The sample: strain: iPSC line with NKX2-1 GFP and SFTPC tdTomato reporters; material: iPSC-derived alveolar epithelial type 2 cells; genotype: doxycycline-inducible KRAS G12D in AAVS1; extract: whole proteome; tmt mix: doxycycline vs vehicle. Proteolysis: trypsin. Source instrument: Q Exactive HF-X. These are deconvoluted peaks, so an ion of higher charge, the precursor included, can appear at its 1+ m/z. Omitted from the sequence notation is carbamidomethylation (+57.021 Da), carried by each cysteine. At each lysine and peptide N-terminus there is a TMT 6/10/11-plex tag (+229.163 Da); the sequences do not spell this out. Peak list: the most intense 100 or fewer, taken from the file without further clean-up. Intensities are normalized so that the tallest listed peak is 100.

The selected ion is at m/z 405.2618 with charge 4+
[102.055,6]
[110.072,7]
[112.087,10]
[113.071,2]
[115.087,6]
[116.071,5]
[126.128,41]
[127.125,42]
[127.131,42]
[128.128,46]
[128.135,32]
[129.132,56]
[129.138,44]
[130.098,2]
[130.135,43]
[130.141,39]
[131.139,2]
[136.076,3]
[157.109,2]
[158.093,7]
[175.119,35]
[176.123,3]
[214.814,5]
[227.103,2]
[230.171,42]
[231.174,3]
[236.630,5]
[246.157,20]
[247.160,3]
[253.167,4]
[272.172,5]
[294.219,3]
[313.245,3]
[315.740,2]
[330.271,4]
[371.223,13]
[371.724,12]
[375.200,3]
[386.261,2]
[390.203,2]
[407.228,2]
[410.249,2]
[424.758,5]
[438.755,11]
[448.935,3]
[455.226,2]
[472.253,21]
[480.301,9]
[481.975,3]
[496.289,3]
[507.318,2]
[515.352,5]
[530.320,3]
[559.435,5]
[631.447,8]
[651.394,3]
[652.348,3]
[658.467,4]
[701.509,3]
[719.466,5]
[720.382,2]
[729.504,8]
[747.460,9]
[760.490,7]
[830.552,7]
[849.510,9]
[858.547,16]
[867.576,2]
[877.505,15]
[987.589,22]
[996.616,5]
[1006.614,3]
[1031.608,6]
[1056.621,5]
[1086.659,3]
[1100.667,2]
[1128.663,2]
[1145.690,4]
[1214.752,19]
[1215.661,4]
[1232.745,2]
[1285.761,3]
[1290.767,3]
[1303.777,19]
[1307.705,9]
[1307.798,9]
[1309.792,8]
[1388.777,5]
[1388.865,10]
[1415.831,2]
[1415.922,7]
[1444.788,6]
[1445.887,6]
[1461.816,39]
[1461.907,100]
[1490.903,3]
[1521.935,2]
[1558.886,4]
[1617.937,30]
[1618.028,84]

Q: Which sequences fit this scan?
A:
- KAAEEVKR | very strong, 99%

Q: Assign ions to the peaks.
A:
102.06,immonium E
112.09,immonium R-NH3
126.13,tag reporter
127.13,tag reporter
127.13,tag reporter
128.13,tag reporter
128.14,tag reporter
129.13,tag reporter
129.14,tag reporter
130.14,tag reporter
130.14,tag reporter
131.14,tag reporter
157.11,y1-H2O
158.09,y1-NH3
175.12,y1
176.12,y1 13C
230.17,intact tag
231.17,intact tag 13C
294.22,b1++
481.98,b7+++
515.35,y2-NH3
559.44,a1
631.45,y3
658.47,b2
701.51,a3
729.50,b3
760.49,y4
830.55,a4
858.55,b4
987.59,b5
1031.61,y7
1086.66,b6
1618.03,precursor

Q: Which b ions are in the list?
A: b1, b2, b3, b4, b5, b6 and b7.